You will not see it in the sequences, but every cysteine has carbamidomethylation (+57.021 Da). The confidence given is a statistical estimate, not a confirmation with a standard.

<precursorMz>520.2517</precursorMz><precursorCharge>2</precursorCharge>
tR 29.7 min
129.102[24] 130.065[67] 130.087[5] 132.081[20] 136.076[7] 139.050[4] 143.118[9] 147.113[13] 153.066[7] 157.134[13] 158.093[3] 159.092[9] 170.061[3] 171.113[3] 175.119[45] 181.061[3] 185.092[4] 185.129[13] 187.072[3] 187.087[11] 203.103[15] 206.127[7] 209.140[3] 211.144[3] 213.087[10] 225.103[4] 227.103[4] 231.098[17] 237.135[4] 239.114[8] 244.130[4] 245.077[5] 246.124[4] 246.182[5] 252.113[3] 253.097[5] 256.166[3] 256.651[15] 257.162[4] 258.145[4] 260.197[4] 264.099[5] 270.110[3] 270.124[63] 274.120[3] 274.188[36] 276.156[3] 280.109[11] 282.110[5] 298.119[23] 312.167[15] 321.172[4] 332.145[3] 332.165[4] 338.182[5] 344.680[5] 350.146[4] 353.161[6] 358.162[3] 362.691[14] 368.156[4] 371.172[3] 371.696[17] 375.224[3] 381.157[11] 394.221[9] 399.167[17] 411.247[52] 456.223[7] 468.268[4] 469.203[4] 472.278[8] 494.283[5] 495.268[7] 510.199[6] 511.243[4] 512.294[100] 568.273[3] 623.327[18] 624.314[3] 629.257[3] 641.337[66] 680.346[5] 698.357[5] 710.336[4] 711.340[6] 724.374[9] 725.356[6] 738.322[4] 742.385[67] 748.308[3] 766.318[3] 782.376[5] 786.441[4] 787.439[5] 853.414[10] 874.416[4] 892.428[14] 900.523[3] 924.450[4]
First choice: [Gln->pyro-Glu]-QWTETHVR
Confidence: 0.99
Formula: C46H66N14O14 | Bonds covered: 6 of 7 | Source protein: Protein C-ets-1 (ETS1, P14921) | Residues: 71-78 | Taxon: Homo sapiens | Measured neutral mass: 1038.489 Da
Assigned peaks: 158.093 is y1-NH3; 159.092 is Imm-W; 175.119 is y1; 203.103 is internal-TE-CO; 209.140 is internal-HV-CO; 213.087 is internal-TE-H2O; 231.098 is internal-TE; 237.135 is internal-HV; 239.114 is internal-TH; 256.651 is y4++; 257.162 is y2-NH3; 270.124 is a2; 274.188 is y2; 280.109 is b2-H2O; 298.119 is b2; 312.167 is y5-H2O++; 321.172 is y5++; 332.145 is internal-TET; 338.182 is internal-THV; 350.146 is internal-ETH-H2O; 362.691 is y6-H2O++; 368.156 is internal-ETH; 371.172 is a3; 371.696 is y6++; 381.157 is b3-H2O; 394.221 is y3-NH3; 399.167 is b3; 411.247 is y3; 456.223 is y7-NH3++; 469.203 is internal-TETH; 494.283 is y4-H2O; 495.268 is y4-NH3; 510.199 is b4-H2O; 511.243 is parent-H2O++; 512.294 is y4; 623.327 is y5-H2O; 624.314 is y5-NH3; 629.257 is b5; 641.337 is y5; 724.374 is y6-H2O; 725.356 is y6-NH3; 738.322 is a6; 742.385 is y6; 748.308 is b6-H2O; 766.318 is b6

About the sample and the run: Sample origin: Homo sapiens. Conditions of this sample: clinical group: histologically normal; time: adult; material: CD4+ T cells; extract: basic reversed-phase peptide fractionation; method: basic reversed-phase fractionation, LTQ Orbitrap Elite; fraction: 20. Proteins were subjected to digestion with trypsin. Precursor fragmentation: HCD.